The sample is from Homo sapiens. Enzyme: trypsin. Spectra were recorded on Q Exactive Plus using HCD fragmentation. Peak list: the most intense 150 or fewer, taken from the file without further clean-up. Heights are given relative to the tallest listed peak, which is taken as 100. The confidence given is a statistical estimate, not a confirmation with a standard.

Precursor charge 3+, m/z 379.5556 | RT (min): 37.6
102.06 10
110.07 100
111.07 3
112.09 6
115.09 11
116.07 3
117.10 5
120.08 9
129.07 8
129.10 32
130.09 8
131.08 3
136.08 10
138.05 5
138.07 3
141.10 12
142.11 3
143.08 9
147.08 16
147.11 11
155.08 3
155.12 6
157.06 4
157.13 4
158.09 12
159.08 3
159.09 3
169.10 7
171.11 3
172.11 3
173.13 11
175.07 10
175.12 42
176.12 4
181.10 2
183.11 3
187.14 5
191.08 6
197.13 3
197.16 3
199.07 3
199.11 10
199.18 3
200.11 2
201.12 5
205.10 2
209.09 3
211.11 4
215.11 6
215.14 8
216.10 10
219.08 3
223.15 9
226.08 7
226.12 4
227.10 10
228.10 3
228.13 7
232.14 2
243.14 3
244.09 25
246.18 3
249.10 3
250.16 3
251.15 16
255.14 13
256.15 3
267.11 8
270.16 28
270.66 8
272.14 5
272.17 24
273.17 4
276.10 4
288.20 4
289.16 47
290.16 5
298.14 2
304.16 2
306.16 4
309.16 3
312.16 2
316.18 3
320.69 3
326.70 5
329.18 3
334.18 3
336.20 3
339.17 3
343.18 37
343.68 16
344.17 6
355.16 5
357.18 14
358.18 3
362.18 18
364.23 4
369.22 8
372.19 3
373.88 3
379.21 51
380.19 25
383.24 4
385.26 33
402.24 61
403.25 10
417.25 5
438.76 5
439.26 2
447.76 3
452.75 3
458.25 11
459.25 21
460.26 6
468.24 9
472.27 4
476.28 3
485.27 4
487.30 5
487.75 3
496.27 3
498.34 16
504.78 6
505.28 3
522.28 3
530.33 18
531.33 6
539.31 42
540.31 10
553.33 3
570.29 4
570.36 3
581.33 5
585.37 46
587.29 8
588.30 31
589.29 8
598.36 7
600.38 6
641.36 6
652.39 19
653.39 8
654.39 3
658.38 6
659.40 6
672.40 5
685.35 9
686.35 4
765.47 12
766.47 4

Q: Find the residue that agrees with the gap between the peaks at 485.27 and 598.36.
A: The observed gap, 113.09, agrees with the residue mass of leucine or isoleucine (L/I), 113.08.

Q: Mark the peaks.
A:
102.06 imm(E)
110.07 imm(H)
111.07 imm(H)+i
112.09 imm(R-NH3)
158.09 y1-NH3
175.12 y1
176.12 y1+i
215.11 y2-NH3
226.12 b2-NH3
228.13 internal-LGG
232.14 y2
243.14 b4(2+)
270.16 y5(2+)
270.66 y5(2+)+i
272.14 y3-NH3
289.16 y3
290.16 y3+i
326.70 y6(2+)
339.17 internal-NEL-H2O
355.16 b3-NH3
357.18 internal-NEL
358.18 internal-NEL+i
364.23 internal-LLH
372.19 b3
373.88 parent-NH3(3+)
383.24 y7(2+)
402.24 y4
403.25 y4+i
438.76 y8-H2O(2+)
439.26 y8-H2O(2+)+i
447.76 y8(2+)
468.24 b4-NH3
485.27 b4
496.27 y9-NH3(2+)
504.78 y9(2+)
505.28 y9(2+)+i
522.28 y5-NH3
539.31 y5
540.31 y5+i
570.36 a5
581.33 b5-NH3
598.36 b5
652.39 y6
653.39 y6+i
654.39 y6+2i
765.47 y7
766.47 y7+i

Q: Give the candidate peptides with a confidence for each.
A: KNELLHLGGR
Chance of being right: 99%

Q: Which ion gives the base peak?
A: m/z 110.07: imm(H), the immonium ion of histidine.

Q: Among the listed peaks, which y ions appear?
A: y1, y2, y3, y4, y5, y6, y7, y8 and y9.